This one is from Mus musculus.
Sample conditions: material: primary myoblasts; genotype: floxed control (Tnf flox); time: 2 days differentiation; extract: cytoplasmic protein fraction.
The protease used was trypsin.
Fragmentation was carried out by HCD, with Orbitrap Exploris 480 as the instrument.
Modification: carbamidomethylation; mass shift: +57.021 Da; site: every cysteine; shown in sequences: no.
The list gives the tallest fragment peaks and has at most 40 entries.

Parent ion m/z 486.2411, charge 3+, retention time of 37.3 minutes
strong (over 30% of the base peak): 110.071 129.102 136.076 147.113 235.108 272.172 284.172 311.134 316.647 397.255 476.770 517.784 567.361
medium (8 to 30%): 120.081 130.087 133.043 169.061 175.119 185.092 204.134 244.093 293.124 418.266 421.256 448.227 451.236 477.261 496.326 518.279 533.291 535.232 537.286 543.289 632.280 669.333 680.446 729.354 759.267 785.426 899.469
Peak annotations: 147.11 (y1), 284.17 (y2), 397.26 (y3), 496.33 (y4), 567.36 (y5), 680.45 (y6), 129.10 (y1-H2O), 130.09 (y1-NH3), 517.78 (y9-H2O²⁺), 518.28 (y9-NH3²⁺), 169.06 (b2-H2O), 759.27 (b7-H2O), 421.26 (internal AVLH), 110.07 (immonium H)
Candidate: EGSMENEIAVLHK
Conf.: firm
PTMs: none | Precursor mass error: -0.9 ppm | From protein: Calcium/calmodulin-dependent protein kinase type 1 (Camk1, Q91YS8) | Residues: 60-72 | Observed mass: 1455.701 Da